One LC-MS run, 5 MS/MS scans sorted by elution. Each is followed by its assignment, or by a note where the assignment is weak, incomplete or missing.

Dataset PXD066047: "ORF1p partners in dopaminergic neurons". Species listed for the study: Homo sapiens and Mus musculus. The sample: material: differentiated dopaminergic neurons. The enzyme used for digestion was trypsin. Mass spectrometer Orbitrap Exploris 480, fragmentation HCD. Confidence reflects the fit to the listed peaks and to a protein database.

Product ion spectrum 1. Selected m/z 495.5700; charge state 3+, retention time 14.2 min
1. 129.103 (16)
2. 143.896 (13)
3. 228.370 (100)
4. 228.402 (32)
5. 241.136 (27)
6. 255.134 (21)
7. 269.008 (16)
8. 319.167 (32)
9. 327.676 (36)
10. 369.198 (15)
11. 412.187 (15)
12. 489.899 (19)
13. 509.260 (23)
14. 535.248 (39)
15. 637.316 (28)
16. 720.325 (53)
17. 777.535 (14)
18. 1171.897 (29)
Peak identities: 319.167 -> y3 +GSR; 535.248 -> y5 +SE; 720.325 -> y7 +GQ; 509.260 -> b4; 255.134 -> b4++; 637.316 -> b6 +AG; 489.899 -> parent-NH3+++
Best candidate: RHSQAGQGQSEGSR (strong, 90%)
Chemical formula: C56H93N25O23 | Source protein: Filaggrin (FLG, P20930) | Residues: 924-937 | Residues the ladder does not order: R1-Q4, A5-G6, G8-Q9, S10-E11, G12-R14

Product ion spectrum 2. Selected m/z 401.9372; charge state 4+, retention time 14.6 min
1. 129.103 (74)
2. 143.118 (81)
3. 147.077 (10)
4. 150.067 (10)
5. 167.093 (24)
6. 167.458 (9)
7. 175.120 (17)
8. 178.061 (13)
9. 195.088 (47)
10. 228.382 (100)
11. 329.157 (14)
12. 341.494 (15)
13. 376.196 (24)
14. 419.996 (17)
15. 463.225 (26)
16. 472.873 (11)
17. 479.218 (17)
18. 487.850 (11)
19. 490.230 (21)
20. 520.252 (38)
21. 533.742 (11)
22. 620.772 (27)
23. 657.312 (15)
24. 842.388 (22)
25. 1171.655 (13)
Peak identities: 175.120 -> y1 +R; 376.196 -> y4 +GSG; 463.225 -> y5 +S; 520.252 -> y6 +G; 657.312 -> y7 +H; 329.157 -> y7++; 842.388 -> y9 +GQ; 490.230 -> y10++ +H; 533.742 -> y11++ +S; 620.772 -> y13++ +SS; 143.118 -> a2; 167.093 -> internal GH-CO; 195.088 -> internal GH
Best candidate: GLGHSSSHGQHGSGSGR (very strong, 99%)
Chemical formula: C62H97N27O24 | Source protein: Hornerin (HRNR, Q86YZ3) | Residues the ladder does not order: G1-H4, G9-Q10, G14-G16

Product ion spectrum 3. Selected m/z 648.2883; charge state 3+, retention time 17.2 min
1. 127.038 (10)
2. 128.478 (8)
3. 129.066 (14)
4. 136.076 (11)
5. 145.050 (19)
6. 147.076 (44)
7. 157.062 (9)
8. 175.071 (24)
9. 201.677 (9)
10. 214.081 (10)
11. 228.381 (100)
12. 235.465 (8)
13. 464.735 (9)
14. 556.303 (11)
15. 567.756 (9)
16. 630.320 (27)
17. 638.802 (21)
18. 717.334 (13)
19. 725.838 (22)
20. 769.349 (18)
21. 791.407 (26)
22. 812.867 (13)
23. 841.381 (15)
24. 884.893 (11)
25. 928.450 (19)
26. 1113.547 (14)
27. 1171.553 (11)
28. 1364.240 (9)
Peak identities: 791.407 -> y8; 928.450 -> y9 +H; 464.735 -> y9++; 1113.547 -> y11 +GQ; 638.802 -> y12++ +Y; 725.838 -> y14++ +SS; 769.349 -> y15++ +S; 812.867 -> y16++ +S; 841.381 -> y17++ +G; 884.893 -> y18++ +S; 175.071 -> b2 +SS; 630.320 -> y6-NH3; 717.334 -> y14-NH3++; 157.062 -> b2-H2O; 147.076 -> a2; 136.076 -> Y immonium
Best candidate: SSSGSSSSYGQHGSGSRQSL (strong, 90%)
Chemical formula: C75H119N27O34 | Source protein: Hornerin (HRNR, Q86YZ3) | Residues the ladder does not order: G10-Q11, G13-L20

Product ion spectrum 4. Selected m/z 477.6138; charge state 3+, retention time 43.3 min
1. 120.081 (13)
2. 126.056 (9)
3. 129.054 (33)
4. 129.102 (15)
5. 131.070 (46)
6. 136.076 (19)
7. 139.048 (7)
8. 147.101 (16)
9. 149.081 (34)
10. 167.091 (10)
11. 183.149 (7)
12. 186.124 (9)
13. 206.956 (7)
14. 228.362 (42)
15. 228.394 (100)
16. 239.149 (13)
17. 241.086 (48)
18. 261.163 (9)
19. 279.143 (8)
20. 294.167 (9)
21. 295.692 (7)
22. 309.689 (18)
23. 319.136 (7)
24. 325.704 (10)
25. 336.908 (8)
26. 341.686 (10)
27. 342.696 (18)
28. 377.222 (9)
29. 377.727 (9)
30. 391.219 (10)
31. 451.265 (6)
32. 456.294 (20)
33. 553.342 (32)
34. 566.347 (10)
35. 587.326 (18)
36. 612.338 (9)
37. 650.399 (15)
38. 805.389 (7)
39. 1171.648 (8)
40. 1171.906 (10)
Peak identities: 456.294 -> y4; 553.342 -> y5 +P; 650.399 -> y6 +P; 325.704 -> y6++; 587.326 -> b5; 294.167 -> b5++; 342.696 -> b6++ +P; 391.219 -> b7++ +P; 136.076 -> Y immonium
Best candidate: YPARVPPPPPIAR (strong, 85%) / anything else (very weak, 15%)
Chemical formula: C68H107N19O15 | Residues the ladder does not order: Y1-V5, P10-R13

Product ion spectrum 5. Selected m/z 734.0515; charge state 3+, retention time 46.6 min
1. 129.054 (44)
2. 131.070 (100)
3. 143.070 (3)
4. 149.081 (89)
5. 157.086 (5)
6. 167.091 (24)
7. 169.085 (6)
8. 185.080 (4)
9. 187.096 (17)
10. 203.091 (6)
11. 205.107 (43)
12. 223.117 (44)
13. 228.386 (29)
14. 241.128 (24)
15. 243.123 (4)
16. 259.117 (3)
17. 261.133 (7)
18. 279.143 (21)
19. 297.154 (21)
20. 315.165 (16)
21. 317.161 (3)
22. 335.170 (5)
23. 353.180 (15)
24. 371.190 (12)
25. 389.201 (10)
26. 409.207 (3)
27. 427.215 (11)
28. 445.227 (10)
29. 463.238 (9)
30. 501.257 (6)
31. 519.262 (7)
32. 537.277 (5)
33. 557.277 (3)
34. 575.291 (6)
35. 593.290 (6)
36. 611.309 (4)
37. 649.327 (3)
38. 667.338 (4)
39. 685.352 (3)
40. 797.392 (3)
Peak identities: nothing assigned
Best candidate: none found